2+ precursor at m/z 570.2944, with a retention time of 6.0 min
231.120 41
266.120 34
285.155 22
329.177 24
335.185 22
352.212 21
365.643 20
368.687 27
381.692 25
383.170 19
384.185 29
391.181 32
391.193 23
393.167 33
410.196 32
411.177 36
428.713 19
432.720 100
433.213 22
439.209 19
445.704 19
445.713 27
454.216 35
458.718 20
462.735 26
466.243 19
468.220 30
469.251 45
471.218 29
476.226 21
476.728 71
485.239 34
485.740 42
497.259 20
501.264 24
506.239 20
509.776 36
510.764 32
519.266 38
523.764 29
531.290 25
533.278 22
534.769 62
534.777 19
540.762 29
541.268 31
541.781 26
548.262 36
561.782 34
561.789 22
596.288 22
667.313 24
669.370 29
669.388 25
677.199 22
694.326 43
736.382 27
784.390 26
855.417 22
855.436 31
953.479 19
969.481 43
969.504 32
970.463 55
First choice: AVNADKHQSLG (confident, 99%)
Mods: none | Calculated mass: 1138.5731 Da | Backbone bonds with an ion: 9 of 10 | From protein: Protein disulfide-isomerase A6 (Pdia6, Q922R8) | Residues: 80-90 | Residues the ladder does not order: L10-G11
Peak assignments: 432.720 is b8^2+, 476.728 is y9-NH3^2+, 969.481 is y9, 561.782 is prec-NH3^2+, 485.239 is y9^2+, 855.436 is y8, 541.268 is y5, 384.185 is y7-NH3^2+, 523.764 is b10-H2O^2+, 471.218 is b5, 669.370 is y6, 368.687 is b7^2+, 736.382 is b7, 784.390 is y7, 285.155 is b3, 335.185 is y6^2+, 476.226 is b9^2+, 534.777 is y10^2+, 466.243 is HQSL internal

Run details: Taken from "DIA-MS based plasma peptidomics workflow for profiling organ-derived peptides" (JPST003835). The sample was sourced from Mus musculus. The sample: material: pancreas; extract: endogenous peptide extract. The analysis was done without digesting the sample with a protease. The instrument used was timsTOF HT.